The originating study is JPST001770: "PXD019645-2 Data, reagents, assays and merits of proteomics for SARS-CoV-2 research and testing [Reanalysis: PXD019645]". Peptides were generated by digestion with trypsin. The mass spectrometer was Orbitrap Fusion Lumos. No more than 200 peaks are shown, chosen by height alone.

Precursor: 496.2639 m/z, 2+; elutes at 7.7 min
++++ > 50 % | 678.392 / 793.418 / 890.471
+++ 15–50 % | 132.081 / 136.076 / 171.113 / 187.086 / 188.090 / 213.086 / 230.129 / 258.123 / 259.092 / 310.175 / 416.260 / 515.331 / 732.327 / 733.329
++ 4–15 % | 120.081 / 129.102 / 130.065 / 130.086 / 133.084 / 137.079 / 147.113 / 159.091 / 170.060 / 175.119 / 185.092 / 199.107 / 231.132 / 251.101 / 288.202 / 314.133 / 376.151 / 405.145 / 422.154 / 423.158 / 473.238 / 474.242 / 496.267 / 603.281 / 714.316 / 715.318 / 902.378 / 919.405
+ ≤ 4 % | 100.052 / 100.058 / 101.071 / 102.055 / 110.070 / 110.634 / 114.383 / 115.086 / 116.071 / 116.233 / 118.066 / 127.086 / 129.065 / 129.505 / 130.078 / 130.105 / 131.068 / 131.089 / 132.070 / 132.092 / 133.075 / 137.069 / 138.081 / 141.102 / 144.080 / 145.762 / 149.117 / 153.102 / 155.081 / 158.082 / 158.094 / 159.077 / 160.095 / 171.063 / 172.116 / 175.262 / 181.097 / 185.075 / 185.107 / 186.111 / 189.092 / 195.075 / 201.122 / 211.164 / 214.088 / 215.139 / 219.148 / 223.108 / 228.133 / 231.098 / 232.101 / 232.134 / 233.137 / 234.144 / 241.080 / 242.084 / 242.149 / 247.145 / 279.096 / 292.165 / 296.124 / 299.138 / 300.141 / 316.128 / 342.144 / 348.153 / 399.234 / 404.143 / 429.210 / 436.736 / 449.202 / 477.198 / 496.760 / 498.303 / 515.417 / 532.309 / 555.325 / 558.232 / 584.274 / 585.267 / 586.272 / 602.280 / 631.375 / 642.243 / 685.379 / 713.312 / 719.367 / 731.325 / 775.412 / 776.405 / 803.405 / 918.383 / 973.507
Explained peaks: 175.119 y1 | 288.202 y2 | 416.260 y3 | 515.331 y4 | 678.392 y5 | 793.418 y6 | 890.471 y7 | 199.107 b2 | 314.133 b3 | 477.198 b4 | 158.094 y1-NH3 | 399.234 y3-NH3 | 498.303 y4-NH3 | 775.412 y6-H2O | 436.736 y7-H2O++ | 181.097 b2-H2O | 296.124 b3-H2O | 171.113 a2 | 449.202 a4 | 496.267 precursor++ | 185.092 int. PD-CO | 213.086 int. PD | 228.133 int. VQ | 242.149 int. QI | 251.101 int. DY-CO | 279.096 int. DY | 376.151 int. PDY | 101.071 immonium Q | 136.076 immonium Y | 172.116 a2 M+1 | 214.088 int. PD M+1
Rank 1: TPDYVQIR
Reliability: very strong, 99%
Theoretical neutral mass: 990.5134 Da | Error: -0.2 ppm | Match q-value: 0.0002 | Precursor neutral mass: 990.513 Da